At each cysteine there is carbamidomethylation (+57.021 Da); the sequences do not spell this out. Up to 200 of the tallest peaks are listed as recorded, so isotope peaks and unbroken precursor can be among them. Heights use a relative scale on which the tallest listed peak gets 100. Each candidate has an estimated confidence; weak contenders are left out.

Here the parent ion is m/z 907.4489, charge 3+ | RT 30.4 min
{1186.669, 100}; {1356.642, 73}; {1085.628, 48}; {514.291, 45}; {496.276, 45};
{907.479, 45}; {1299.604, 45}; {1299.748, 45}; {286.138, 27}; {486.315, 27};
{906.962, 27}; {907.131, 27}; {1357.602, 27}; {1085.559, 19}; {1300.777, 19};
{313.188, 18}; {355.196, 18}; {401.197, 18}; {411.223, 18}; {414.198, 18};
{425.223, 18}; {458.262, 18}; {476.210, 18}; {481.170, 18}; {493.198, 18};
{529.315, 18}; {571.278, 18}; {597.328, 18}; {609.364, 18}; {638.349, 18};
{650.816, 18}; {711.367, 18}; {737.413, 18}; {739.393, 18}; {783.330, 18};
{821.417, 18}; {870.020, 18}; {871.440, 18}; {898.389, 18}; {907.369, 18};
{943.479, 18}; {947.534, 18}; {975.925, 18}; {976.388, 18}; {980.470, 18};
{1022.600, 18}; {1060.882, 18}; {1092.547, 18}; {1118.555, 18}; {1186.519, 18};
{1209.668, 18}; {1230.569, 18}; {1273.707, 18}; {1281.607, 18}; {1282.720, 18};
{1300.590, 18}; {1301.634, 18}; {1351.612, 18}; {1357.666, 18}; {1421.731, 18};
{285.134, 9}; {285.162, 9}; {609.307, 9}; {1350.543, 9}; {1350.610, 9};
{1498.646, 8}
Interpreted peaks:
1421.731  y12
711.367  y12^2+
1118.555  y19^2+
285.134  b2 +FH
976.388  b8
1186.519  b10 +PI
1299.604  b11 +I
1281.607  b11-18
1230.569  b21-17^2+
Proposed sequence: FHSLSDCEPIIPLFEKYDVDAPK
Assignment confidence: possible, 60%
Competing matches: anything else (possible, 40%)
Measured neutral mass: 2719.325 Da

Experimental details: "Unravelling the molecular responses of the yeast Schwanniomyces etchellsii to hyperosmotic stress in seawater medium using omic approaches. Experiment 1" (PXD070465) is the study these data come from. The sample: organism: Schwanniomyces etchellsii; strain: CECT 11406; material: yeast cells. The digest was prepared with trypsin. Acquisition was done on TripleTOF 6600+.